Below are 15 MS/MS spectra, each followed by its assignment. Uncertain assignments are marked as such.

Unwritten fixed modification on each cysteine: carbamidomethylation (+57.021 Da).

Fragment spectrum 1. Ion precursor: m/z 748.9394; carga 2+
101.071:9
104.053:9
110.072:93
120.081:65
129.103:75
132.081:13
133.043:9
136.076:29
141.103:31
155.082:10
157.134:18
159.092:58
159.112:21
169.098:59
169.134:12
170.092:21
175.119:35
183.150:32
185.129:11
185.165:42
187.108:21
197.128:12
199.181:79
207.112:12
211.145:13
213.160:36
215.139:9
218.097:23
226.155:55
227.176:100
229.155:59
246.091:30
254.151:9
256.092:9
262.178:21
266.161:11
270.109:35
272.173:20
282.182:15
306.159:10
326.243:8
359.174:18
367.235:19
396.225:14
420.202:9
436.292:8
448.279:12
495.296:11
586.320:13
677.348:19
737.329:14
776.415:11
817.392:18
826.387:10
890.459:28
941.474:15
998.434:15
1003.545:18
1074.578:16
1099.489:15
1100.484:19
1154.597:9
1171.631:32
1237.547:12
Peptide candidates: no confident match
Neutral mass: 1495.864 Da

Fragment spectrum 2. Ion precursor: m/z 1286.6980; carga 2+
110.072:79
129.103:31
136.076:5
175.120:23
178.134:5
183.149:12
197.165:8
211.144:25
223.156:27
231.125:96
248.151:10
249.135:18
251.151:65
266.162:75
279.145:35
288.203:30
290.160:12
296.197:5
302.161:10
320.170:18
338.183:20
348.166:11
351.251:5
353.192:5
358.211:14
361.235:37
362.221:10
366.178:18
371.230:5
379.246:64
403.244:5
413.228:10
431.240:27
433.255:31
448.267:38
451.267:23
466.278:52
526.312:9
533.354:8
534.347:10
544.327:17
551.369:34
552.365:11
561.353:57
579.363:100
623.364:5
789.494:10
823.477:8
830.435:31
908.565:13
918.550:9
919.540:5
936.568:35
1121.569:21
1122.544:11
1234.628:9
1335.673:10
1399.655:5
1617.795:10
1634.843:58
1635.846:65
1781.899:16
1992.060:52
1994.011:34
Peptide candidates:
* KHLSLPLFPTTTIGSFPQTSEIR via the M+2 peak, probability 99%
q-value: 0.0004
Species: Neurospora crassa
Neutral mass: 2571.381 Da (M+2 peak)
Labelled peaks:
immonium H: 110.072
y1: 175.120
int LP-CO: 183.149
int LP: 211.144
int HL-CO: 223.156
b2-H2O: 248.151
b2-NH3: 249.135
int HL: 251.151
b2: 266.162
y2: 288.203
int HLS-H2O: 320.170
int HLS: 338.183
a3: 351.251
int PLF: 358.211
b3-H2O: 361.235
b3-NH3: 362.221
b3: 379.246
b4-H2O: 448.267
int HLSL: 451.267
b4: 466.278
a5: 551.369
b5-H2O: 561.353
b5: 579.363
b7: 789.494
y7: 830.435
b8-H2O: 918.550
b8-NH3: 919.540
b8: 936.568
y10: 1121.569
y11: 1234.628
y12: 1335.673
y15-NH3: 1617.795
y15: 1634.843
y15 M+1: 1635.846
y16: 1781.899
y18: 1992.060

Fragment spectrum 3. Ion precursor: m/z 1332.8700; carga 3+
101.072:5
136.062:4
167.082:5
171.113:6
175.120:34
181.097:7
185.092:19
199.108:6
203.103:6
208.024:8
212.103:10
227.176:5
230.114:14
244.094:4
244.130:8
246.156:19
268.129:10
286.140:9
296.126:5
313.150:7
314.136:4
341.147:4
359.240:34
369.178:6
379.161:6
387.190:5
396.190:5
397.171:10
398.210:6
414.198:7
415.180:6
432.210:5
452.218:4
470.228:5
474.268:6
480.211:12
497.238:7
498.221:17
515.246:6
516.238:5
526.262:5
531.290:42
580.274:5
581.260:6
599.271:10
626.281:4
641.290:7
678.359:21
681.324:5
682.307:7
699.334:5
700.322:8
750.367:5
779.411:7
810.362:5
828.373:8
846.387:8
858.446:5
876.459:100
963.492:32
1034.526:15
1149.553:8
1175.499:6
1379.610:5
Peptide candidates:
* QTTTTTT[Phospho]EPTAQQDQESNDNNDDDDDASPTFGDLAR via the M+2 peak, probability 35%
* QTTTTT[Phospho]TEPTAQQDQESNDNNDDDDDASPTFGDLAR via the M+2 peak, probability 20%
* QTTTTTTEPTAQQDQES[Phospho]NDNNDDDDDASPTFGDLAR via the M+2 peak, probability 15%
* QTTTTTTEPT[Phospho]AQQDQESNDNNDDDDDASPTFGDLAR via the M+2 peak, probability 15%
Localization is not certain.
Species: Neurospora crassa
Neutral mass: 3995.588 Da (M+2 peak)
Labelled peaks (first sequence):
a1: 101.072
int SP-H2O: 167.082
int PT-CO: 171.113
y1: 175.120
int PT-H2O: 181.097
int SP: 185.092
int PT: 199.108
int TT: 203.103
b2-H2O: 212.103
b2: 230.114
int QD: 244.094
y2: 246.156
int SPT-H2O: 268.129
int SPT: 286.140
b3-H2O: 313.150
b3-NH3: 314.136
y3: 359.240
b4-H2O: 414.198
b4-NH3: 415.180
b4: 432.210
y4: 474.268
b5-H2O: 515.246
int PTAQQ: 526.262
y5: 531.290
int PTAQQD: 641.290
y6: 678.359
y7: 779.411
b8-H3PO4: 846.387
y8-H2O: 858.446
y8: 876.459
y9: 963.492
y10: 1034.526
y11: 1149.553
y13: 1379.610

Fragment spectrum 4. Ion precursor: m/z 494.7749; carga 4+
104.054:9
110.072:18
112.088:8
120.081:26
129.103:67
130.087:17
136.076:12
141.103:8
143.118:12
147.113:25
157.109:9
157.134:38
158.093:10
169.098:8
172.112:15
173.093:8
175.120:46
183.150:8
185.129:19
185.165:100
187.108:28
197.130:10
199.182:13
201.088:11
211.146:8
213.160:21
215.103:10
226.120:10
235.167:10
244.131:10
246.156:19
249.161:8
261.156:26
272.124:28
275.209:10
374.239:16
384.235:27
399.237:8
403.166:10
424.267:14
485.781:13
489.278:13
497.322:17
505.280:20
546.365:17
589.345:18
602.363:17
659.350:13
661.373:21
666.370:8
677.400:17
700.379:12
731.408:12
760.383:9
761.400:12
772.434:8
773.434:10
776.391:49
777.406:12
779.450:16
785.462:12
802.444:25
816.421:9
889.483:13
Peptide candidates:
* LNRLPAGGVGDM[Oxidation]VMATVKK via the M+3 peak, probability 85%
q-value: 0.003
Species: Neurospora crassa
Neutral mass: 1975.070 Da (M+3 peak)
Labelled peaks:
immonium M: 104.054
immonium R-NH3: 112.088
y1-H2O: 129.103
y1-NH3: 130.087
y1: 147.113
b4^2: 249.161
y2: 275.209
b3: 384.235
b4: 497.322
y5: 546.365
y6: 677.400
b8: 779.450

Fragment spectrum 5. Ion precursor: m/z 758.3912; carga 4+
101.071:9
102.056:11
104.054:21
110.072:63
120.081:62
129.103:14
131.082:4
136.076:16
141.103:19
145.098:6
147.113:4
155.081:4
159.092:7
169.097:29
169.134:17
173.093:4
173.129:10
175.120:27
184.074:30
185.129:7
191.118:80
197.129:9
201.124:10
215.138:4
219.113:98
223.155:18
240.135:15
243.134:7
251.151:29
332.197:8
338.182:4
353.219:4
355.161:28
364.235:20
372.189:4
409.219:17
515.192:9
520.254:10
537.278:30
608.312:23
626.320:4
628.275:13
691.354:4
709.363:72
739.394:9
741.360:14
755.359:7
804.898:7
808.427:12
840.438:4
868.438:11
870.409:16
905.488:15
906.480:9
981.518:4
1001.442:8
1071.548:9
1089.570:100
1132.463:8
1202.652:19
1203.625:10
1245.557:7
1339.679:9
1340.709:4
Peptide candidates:
* AFLPAADCLLEMMILHLPSPVTAQAYR via the M+2 peak, probability 90%
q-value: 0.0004
Species: Neurospora crassa
Neutral mass: 3029.536 Da (M+2 peak)
Labelled peaks:
immonium Q: 101.071
immonium E: 102.056
immonium M: 104.054
immonium H: 110.072
immonium F: 120.081
immonium Y: 136.076
int PA-CO: 141.103
int TA-CO: 145.098
int TA-H2O: 155.081
int PA: 169.097
int PV-CO: 169.134
int TA: 173.093
int VT-CO: 173.129
y1: 175.120
a2: 191.118
int PV: 197.129
int VT: 201.124
int LE-CO: 215.138
b2: 219.113
int LH-CO: 223.155
int PAA: 240.135
int LE: 243.134
int LH: 251.151
b3: 332.197
y2: 338.182
int LPAA: 353.219
int PAAD: 355.161
int ILH: 364.235
int TAQA: 372.189
y3: 409.219
int PAADC: 515.192
y4-NH3: 520.254
y4: 537.278
y5: 608.312
int PAADCL: 628.275
y6-H2O: 691.354
y6: 709.363
y7: 808.427
y8: 905.488
y10: 1089.570
y11: 1202.652

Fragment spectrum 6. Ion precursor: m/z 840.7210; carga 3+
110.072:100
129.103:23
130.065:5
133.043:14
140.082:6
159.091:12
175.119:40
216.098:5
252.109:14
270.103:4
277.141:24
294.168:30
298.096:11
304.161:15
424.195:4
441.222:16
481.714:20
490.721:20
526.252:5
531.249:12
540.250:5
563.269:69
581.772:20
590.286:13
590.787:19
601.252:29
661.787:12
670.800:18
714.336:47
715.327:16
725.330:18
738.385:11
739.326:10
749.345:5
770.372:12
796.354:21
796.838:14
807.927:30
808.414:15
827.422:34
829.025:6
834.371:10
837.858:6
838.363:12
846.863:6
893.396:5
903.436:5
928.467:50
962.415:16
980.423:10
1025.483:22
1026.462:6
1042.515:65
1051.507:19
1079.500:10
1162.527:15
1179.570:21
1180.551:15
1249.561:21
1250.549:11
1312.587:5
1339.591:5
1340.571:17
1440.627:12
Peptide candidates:
* HRGPDWSGSVTCHNTILCHER via the M+1 peak, probability 99%
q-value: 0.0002
Species: Neurospora crassa
Neutral mass: 2519.141 Da (M+1 peak)
Labelled peaks:
immonium H: 110.072
immonium C(cam): 133.043
immonium W: 159.091
y1: 175.119
int NT: 216.098
int HN: 252.109
int CH-CO: 270.103
b2-NH3: 277.141
b2: 294.168
int CH: 298.096
y2: 304.161
y3-NH3: 424.195
y3: 441.222
b9-H2O^2: 481.714
b9^2: 490.721
b10-H2O^2: 531.249
b10^2: 540.250
b5: 563.269
b11-H2O^2: 581.772
y9^2: 590.286
b11^2: 590.787
y4: 601.252
b12-H2O^2: 661.787
b12^2: 670.800
y5: 714.336
b13^2: 739.326
b6: 749.345
y12^2: 770.372
b14^2: 796.354
y6: 827.422
precursor-H2O^3: 834.371
b15-H2O^2: 837.858
b15-NH3^2: 838.363
b15^2: 846.863
b8: 893.396
y7: 928.467
b9-H2O: 962.415
b9: 980.423
y8-NH3: 1025.483
y8: 1042.515
a10: 1051.507
b10: 1079.500
b11-H2O: 1162.527
y9: 1179.570
b11: 1180.551
a12: 1312.587
y10: 1339.591
b12: 1340.571
y11: 1440.627

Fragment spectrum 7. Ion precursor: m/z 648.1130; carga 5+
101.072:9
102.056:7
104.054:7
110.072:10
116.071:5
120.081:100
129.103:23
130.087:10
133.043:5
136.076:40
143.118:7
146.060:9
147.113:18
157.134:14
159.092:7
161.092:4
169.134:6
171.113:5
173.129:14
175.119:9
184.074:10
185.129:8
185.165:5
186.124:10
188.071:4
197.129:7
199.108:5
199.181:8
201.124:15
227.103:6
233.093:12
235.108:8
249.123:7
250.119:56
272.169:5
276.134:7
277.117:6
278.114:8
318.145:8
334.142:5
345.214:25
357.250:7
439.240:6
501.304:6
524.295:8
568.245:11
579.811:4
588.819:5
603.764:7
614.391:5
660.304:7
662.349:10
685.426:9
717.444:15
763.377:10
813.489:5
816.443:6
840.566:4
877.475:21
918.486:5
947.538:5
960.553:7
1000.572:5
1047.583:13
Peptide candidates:
* NYPDDNHKPEMAIAISDFEGLCGFRPLK via the M+2 peak, probability 75%
* NYPDDN[Deamidated]HKPEMAIAISDFEGLCGFRPLK via the M+1 peak, probability 10%
The 1 Da shift has two readings: isotope or deamidation.
Species: Neurospora crassa
Neutral mass: 3235.529 Da (M+2 peak)
Labelled peaks (first sequence):
immonium E: 102.056
immonium M: 104.054
immonium H: 110.072
immonium F: 120.081
y1-H2O: 129.103
y1-NH3: 130.087
immonium C(cam): 133.043
immonium Y: 136.076
int GL-CO: 143.118
y1: 147.113
int AI-CO: 157.134
int GL: 171.113
int IS-CO: 173.129
int AI: 185.129
int PE-CO: 199.108
int IS: 201.124
int PE: 227.103
int FE-CO: 249.123
a2: 250.119
int FE: 277.117
b2: 278.114
int FEG: 334.142
y3: 357.250
y7^2: 439.240
y9^2: 524.295
y10-H2O^2: 579.811
y10^2: 588.819
y11^2: 662.349
y6: 717.444
y13^2: 763.377
y7: 877.475
y9: 1047.583

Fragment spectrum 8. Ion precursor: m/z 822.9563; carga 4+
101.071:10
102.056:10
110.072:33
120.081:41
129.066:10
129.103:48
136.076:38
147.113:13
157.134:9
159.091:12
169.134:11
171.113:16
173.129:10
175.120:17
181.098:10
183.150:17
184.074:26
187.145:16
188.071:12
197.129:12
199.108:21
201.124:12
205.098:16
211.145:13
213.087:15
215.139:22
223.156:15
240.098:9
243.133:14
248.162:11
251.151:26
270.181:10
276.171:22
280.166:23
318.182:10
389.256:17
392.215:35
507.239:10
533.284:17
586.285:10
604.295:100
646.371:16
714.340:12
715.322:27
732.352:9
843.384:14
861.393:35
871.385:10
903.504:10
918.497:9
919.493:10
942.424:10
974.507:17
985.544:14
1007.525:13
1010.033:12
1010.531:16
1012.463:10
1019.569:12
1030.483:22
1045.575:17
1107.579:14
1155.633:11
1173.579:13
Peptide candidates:
* FKLPTPDSVLGLPIGQHISIGAAIEQPDGSTK via the M+2 peak, probability 90%
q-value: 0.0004
Species: Neurospora crassa
Neutral mass: 3287.796 Da (M+2 peak)
Labelled peaks:
immonium Q: 101.071
immonium E: 102.056
immonium H: 110.072
immonium F: 120.081
y1-H2O: 129.103
y1: 147.113
y2: 248.162
int VLG: 270.181
b2: 276.171
b3: 389.256
y4: 392.215
y5: 507.239
int PIGQH: 533.284
y6-H2O: 586.285
y6: 604.295
int PIGQHI: 646.371
y7-H2O: 714.340
y7-NH3: 715.322
y7: 732.352
y8-H2O: 843.384
y8: 861.393
b9: 985.544
y20^2: 1010.033
y20^2 M+1: 1010.531
b11: 1155.633
y12: 1173.579

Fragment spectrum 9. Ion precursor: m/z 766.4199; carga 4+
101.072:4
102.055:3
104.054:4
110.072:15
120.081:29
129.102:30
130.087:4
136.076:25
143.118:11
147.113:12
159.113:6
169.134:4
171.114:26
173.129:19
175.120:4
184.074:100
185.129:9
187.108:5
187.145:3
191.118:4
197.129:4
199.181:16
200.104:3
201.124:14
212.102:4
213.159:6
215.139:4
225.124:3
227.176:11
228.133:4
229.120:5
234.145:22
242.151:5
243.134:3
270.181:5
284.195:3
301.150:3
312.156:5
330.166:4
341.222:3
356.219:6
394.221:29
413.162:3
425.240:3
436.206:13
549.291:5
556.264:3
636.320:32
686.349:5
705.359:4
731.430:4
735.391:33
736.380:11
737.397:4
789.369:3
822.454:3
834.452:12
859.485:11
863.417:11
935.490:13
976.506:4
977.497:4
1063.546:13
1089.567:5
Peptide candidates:
* VALSGSGNVAQYAALKLIELGATVVSLSDSK via the M+1 peak, probability 60%
* VALSGSGNVAQ[Deamidated]YAALKLIELGATVVSLSDSK, probability 20%
* VALSGSGN[Deamidated]VAQYAALKLIELGATVVSLSDSK, probability 10%
The 1 Da shift has two readings: isotope or deamidation.
Species: Neurospora crassa
Neutral mass: 3061.650 Da (M+1 peak)
Labelled peaks (first sequence):
immonium Q: 101.072
immonium E: 102.055
y1-H2O: 129.102
y1-NH3: 130.087
immonium Y: 136.076
a2: 143.118
y1: 147.113
b2: 171.114
y2: 234.145
int LGA: 242.151
b3: 284.195
int LIE: 356.219
y4: 436.206
y5: 549.291
y6: 636.320
b8: 686.349
y7: 735.391
b17^2: 822.454
y8: 834.452
y9: 935.490
y11: 1063.546

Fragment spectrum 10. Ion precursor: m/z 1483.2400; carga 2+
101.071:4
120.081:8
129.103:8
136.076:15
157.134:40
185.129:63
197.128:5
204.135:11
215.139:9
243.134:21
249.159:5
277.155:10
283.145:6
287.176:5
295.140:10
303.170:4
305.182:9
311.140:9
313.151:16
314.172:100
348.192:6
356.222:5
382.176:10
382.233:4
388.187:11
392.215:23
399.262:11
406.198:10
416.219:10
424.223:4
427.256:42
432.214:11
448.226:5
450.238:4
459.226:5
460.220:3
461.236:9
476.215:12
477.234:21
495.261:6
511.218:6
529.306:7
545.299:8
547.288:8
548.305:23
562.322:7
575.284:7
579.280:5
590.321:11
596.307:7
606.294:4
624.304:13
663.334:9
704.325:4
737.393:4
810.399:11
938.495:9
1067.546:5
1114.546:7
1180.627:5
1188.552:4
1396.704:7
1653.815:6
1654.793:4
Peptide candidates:
* AIEIYFPSQYVEQSELEKFDGVSTGK via the M+1 peak, probability 98%
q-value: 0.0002
Species: Neurospora crassa
Neutral mass: 2964.465 Da (M+1 peak)
Labelled peaks:
immonium Q: 101.071
immonium F: 120.081
y1-H2O: 129.103
immonium Y: 136.076
a2: 157.134
b2: 185.129
y2: 204.135
int IE-CO: 215.139
int IE: 243.134
int IY-CO: 249.159
int IY: 277.155
int YF-CO: 283.145
y3-H2O: 287.176
int PSQ-H2O: 295.140
y3: 305.182
int YF: 311.140
int PSQ: 313.151
b3: 314.172
int IEI: 356.222
int EIY-H2O: 388.187
y4: 392.215
a4: 399.262
int EIY: 406.198
int IYF: 424.223
b4: 427.256
int FPSQ: 460.220
int PSQY: 476.215
y6: 548.305
a5: 562.322
int PSQYV: 575.284
b5: 590.321
y7: 663.334
int PSQYVE: 704.325
b6: 737.393
y8: 810.399
y9: 938.495
y10: 1067.546
y20^2: 1114.546
y11: 1180.627
y13: 1396.704
y15: 1653.815

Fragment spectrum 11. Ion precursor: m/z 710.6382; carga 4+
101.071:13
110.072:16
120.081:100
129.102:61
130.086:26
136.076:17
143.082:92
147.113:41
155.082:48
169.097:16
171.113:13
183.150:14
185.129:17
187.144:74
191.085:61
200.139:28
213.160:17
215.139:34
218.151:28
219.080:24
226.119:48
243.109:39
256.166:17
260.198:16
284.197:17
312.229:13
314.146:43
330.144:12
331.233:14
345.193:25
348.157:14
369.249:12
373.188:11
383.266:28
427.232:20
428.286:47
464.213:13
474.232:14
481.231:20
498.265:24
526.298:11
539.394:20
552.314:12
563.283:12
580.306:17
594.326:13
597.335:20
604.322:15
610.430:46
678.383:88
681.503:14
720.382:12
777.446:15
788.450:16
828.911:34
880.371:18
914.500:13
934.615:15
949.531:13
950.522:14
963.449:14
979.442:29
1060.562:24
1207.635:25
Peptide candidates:
* KVVLVAVPGAFTPTCQQQHVPSYLAK via the M+1 peak, probability 90%
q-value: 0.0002
Species: Neurospora crassa
Neutral mass: 2838.524 Da (M+1 peak)
Labelled peaks:
immonium Q: 101.071
immonium H: 110.072
immonium F: 120.081
y1-H2O: 129.102
y1-NH3: 130.086
immonium Y: 136.076
y1: 147.113
y2-H2O: 200.139
y2: 218.151
int PGA: 226.119
int LVA: 284.197
int VVL: 312.229
int PSY-H2O: 330.144
y3: 331.233
int PSY: 348.157
int PGAF: 373.188
int VLVA: 383.266
int PGAFT: 474.232
b5: 539.394
b6: 610.430
y6: 678.383
y7: 777.446
y14^2: 828.911
y8: 914.500
b10: 934.615

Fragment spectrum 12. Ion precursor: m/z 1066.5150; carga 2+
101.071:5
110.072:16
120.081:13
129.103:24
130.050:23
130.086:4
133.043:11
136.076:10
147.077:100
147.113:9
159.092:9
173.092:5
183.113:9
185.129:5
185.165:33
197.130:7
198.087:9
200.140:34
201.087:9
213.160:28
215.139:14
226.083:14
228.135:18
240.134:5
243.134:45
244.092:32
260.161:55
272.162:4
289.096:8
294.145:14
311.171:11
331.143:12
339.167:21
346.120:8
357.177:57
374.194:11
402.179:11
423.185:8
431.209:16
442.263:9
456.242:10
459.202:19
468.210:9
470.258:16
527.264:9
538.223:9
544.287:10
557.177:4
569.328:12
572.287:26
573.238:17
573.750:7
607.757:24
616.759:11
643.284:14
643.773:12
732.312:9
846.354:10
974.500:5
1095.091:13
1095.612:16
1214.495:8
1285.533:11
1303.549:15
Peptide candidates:
* IGCAGICNGGGGASAIVIENLQ via the M+1 peak, probability 65%
* IGCAGICNGGGGASAIVIEN[Deamidated]LQ, probability 25%
The 1 Da shift has two readings: isotope or deamidation.
Species: Neurospora crassa
Neutral mass: 2131.015 Da (M+1 peak)
Labelled peaks (first sequence):
immonium Q: 101.071
y1-NH3: 130.050
immonium C(cam): 133.043
y1: 147.077
y2-NH3: 243.134
y2: 260.161
int SAI: 272.162
int GCA: 289.096
b3: 331.143
int GCAG: 346.120
y3-NH3: 357.177
b4: 402.179
a5: 431.209
int VIEN: 456.242
b5: 459.202
int IENL: 470.258
a6: 544.287
b6: 572.287
b7: 732.312
b8: 846.354
b14-H2O: 1214.495
b15-H2O: 1285.533
b15: 1303.549

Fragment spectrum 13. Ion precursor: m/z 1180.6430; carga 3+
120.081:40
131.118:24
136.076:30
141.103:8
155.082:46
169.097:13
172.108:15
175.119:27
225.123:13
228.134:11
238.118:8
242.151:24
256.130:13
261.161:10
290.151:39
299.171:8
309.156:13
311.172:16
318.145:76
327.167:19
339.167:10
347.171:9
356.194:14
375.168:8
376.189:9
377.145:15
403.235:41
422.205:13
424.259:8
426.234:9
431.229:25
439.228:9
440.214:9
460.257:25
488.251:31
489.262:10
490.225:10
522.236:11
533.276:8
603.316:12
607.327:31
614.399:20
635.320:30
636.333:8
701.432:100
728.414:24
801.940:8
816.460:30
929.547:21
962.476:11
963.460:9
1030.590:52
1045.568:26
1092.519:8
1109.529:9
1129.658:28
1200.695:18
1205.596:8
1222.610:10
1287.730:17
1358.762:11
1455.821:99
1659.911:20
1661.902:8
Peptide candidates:
* LQGGLTYNDFLLLPGYIGFPASAVTLDSPITKR via the M+2 peak, probability 99%
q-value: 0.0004
Species: Neurospora crassa
Neutral mass: 3538.907 Da (M+2 peak)
Labelled peaks:
immonium F: 120.081
immonium Y: 136.076
int PA-CO: 141.103
int PG: 155.082
int PA: 169.097
y1: 175.119
b2-NH3: 225.123
int GGL: 228.134
int PAS-H2O: 238.118
b2: 242.151
int PAS: 256.130
int FL: 261.161
b3: 299.171
int PGY: 318.145
int PASA: 327.167
b4-NH3: 339.167
b4: 356.194
int DFL: 376.189
int NDF: 377.145
int PASAV: 426.234
int LPGY: 431.229
int PGYIG: 488.251
y5: 614.399
int PGYIGF: 635.320
y6: 701.432
y14^2: 728.414
y15^2: 801.940
y7: 816.460
y8: 929.547
y9: 1030.590
y20^2: 1045.568
b10: 1109.529
y10: 1129.658
y11: 1200.695
b11-NH3: 1205.596
b11: 1222.610
y12: 1287.730
y13: 1358.762
y14: 1455.821
y16: 1659.911

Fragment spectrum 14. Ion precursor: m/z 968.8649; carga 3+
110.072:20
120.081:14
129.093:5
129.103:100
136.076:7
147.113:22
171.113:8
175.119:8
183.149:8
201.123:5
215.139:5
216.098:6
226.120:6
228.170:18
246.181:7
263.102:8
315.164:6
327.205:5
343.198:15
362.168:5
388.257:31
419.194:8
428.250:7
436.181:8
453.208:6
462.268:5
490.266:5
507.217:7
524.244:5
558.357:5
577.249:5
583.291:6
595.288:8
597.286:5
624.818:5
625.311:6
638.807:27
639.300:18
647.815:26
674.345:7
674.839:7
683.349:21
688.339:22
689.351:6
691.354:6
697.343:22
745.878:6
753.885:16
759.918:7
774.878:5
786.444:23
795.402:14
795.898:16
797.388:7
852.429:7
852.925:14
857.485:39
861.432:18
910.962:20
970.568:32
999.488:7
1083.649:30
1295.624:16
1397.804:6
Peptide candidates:
* VKDFVASHDGHTVITNVLIANNGIAAVK via the M+1 peak, probability 99%
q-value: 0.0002
Species: Neurospora crassa
Neutral mass: 2903.573 Da (M+1 peak)
Labelled peaks:
immonium H: 110.072
immonium F: 120.081
y1-H2O: 129.103
y1: 147.113
int VA: 171.113
int TV: 201.123
int IT: 215.139
int TN: 216.098
b2: 228.170
y2: 246.181
int DF: 263.102
int TNV: 315.164
b3: 343.198
int DFV: 362.168
y4: 388.257
int VITN: 428.250
a4: 462.268
b4: 490.266
y6: 558.357
b11^2: 597.286
b12-H2O^2: 638.807
b12-NH3^2: 639.300
b12^2: 647.815
b13-H2O^2: 688.339
b13^2: 697.343
b14^2: 753.885
y8: 786.444
b15-H2O^2: 795.402
b15-NH3^2: 795.898
b16-H2O^2: 852.429
b16-NH3^2: 852.925
y9: 857.485
b16^2: 861.432
b17^2: 910.962
y10: 970.568
b9: 999.488
y11: 1083.649
y14: 1397.804

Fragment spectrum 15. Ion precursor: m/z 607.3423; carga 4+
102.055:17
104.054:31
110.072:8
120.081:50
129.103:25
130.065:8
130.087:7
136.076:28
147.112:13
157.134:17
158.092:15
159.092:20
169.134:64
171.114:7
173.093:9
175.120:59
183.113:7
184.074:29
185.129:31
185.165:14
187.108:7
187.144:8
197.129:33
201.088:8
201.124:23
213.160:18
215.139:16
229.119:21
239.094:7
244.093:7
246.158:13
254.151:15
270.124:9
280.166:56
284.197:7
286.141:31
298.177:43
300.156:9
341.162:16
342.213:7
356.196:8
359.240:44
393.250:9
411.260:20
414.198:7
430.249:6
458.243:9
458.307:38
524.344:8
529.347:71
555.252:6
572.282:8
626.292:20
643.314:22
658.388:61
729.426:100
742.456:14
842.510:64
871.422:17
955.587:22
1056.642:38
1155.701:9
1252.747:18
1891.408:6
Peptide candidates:
* WTAVNALDLGMPVTLIAEAVLAR via the M+2 peak, probability 99%
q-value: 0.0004
Species: Neurospora crassa
Neutral mass: 2425.340 Da (M+2 peak)
Labelled peaks:
immonium E: 102.055
immonium M: 104.054
int AL-CO: 157.134
y1-NH3: 158.092
immonium W: 159.092
int PV-CO: 169.134
int AV: 171.114
int TA: 173.093
y1: 175.120
int VT-H2O: 183.113
int AL: 185.129
int VL-CO: 185.165
int TL-CO: 187.144
int PV: 197.129
int AE: 201.088
int VT: 201.124
int VL: 213.160
int TL: 215.139
int LD: 229.119
y2: 246.158
b2-H2O: 270.124
int PVT-H2O: 280.166
int AVL: 284.197
int DLG: 286.141
int PVT: 298.177
int ALD: 300.156
b3-H2O: 341.162
y3-NH3: 342.213
y3: 359.240
int PVTL: 411.260
int NALD: 414.198
b4: 458.243
y4: 458.307
int PVTLI: 524.344
y5: 529.347
b5-NH3: 555.252
b5: 572.282
b6-NH3: 626.292
b6: 643.314
y6: 658.388
y7: 729.426
y8: 842.510
b8: 871.422
y9: 955.587
y10: 1056.642
y11: 1155.701
y12: 1252.747

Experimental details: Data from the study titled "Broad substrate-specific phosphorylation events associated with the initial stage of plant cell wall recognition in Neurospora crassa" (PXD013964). Material from Neurospora crassa was analysed. Protein digestion was performed with trypsin. Instrument | Q Exactive.